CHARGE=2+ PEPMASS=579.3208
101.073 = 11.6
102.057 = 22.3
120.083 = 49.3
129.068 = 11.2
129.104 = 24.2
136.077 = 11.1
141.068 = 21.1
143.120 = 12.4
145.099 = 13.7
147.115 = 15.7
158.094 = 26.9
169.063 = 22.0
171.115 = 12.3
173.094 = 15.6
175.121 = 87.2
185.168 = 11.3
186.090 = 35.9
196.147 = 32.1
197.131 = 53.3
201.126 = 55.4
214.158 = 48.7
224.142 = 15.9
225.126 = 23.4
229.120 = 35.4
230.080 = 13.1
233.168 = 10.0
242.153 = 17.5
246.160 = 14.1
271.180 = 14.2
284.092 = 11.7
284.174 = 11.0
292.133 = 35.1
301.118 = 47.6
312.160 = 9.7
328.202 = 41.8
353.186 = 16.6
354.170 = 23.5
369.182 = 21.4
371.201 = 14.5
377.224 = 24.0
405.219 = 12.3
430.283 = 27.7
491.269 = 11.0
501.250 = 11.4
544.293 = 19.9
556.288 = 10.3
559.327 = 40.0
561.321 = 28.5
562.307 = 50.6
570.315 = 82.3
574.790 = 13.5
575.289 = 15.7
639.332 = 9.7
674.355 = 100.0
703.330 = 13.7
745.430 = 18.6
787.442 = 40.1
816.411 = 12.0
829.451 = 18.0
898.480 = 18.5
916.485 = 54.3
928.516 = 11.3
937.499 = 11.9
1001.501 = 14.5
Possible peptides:
* QIELN[+0.9840]EALAR - 0.99
Molecular formula: C49H84N14O18
Bond coverage: 7 of 9
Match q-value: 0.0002
From protein: Protein GrpE (grpE, A0AB35FX29)
Position in protein: 41-50
Organism: Leuconostoc gelidum
Precursor neutral mass: 1156.627 Da
Order taken from the database: Q1-I2, A7-L8
Identified fragments:
101.073 = 11.6 <a1+>
102.057 = 22.3 <immonium E>
120.083 = 49.3 <?>
129.068 = 11.2 <?>
129.104 = 24.2 <?>
136.077 = 11.1 <?>
141.068 = 21.1 <?>
143.120 = 12.4 <?>
145.099 = 13.7 <?>
147.115 = 15.7 <?>
158.094 = 26.9 <y1-NH3+>
169.063 = 22.0 <?>
171.115 = 12.3 <?>
173.094 = 15.6 <?>
175.121 = 87.2 <y1+>
185.168 = 11.3 <?>
186.090 = 35.9 <?>
196.147 = 32.1 <?>
197.131 = 53.3 <?>
201.126 = 55.4 <?>
214.158 = 48.7 <a2+>
224.142 = 15.9 <b2-H2O+>
225.126 = 23.4 <b2-NH3+>
229.120 = 35.4 <?>
230.080 = 13.1 <?>
233.168 = 10.0 <?>
242.153 = 17.5 <b2+>
246.160 = 14.1 <y2+>
271.180 = 14.2 <?>
284.092 = 11.7 <?>
284.174 = 11.0 <?>
292.133 = 35.1 <?>
301.118 = 47.6 <?>
312.160 = 9.7 <?>
328.202 = 41.8 <?>
353.186 = 16.6 <b3-H2O+>
354.170 = 23.5 <b3-NH3+>
369.182 = 21.4 <?>
371.201 = 14.5 <b3+>
377.224 = 24.0 <?>
405.219 = 12.3 <?>
430.283 = 27.7 <y4+>
491.269 = 11.0 <?>
501.250 = 11.4 <?>
544.293 = 19.9 <?>
556.288 = 10.3 <?>
559.327 = 40.0 <y5+>
561.321 = 28.5 <?>
562.307 = 50.6 <?>
570.315 = 82.3 <p-H2O++>
574.790 = 13.5 <?>
575.289 = 15.7 <?>
639.332 = 9.7 <?>
674.355 = 100.0 <y6+>
703.330 = 13.7 <?>
745.430 = 18.6 <?>
787.442 = 40.1 <y7+>
816.411 = 12.0 <?>
829.451 = 18.0 <?>
898.480 = 18.5 <y8-H2O+>
916.485 = 54.3 <y8+>
928.516 = 11.3 <?>
937.499 = 11.9 <?>
1001.501 = 14.5 <?>

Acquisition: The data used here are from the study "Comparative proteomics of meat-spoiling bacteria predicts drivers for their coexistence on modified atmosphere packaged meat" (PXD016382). The sample: material: bacterial cells; medium: meat simulation medium; time: exponential growth phase. The digest was prepared with trypsin. Fragmentation was carried out by HCD, with Q Exactive HF-X as the instrument.